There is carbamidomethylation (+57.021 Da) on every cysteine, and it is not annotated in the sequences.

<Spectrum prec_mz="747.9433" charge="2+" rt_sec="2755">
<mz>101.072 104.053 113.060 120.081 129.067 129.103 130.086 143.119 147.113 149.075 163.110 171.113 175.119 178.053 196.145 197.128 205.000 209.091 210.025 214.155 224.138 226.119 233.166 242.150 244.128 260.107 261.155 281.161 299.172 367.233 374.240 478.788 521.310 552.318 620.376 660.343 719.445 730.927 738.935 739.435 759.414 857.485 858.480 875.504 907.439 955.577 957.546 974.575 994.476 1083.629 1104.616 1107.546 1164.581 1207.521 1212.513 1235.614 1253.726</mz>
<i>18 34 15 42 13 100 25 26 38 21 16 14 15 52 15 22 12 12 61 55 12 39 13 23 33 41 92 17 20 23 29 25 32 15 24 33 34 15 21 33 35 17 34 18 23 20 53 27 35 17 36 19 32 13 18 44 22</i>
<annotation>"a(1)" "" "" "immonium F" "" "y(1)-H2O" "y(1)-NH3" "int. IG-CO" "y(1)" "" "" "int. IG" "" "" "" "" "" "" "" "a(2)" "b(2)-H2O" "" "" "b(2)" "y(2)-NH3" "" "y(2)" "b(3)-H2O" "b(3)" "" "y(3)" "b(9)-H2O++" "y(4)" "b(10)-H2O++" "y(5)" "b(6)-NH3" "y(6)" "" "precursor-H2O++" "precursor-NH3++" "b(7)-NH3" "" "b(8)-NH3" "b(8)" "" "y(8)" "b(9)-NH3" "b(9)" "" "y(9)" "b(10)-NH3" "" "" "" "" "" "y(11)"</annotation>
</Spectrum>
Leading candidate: QIGIQHVVVFINK (confident)
Formula: C70H115N19O17 | Theoretical neutral mass: 1493.8718 Da | Mass error: +0.1 ppm | Cleavages seen: 10 of 12 | Observed mass: 1493.872 Da

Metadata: Proteolytic enzyme: trypsin. Fragmentation: HCD; instrument: Q Exactive.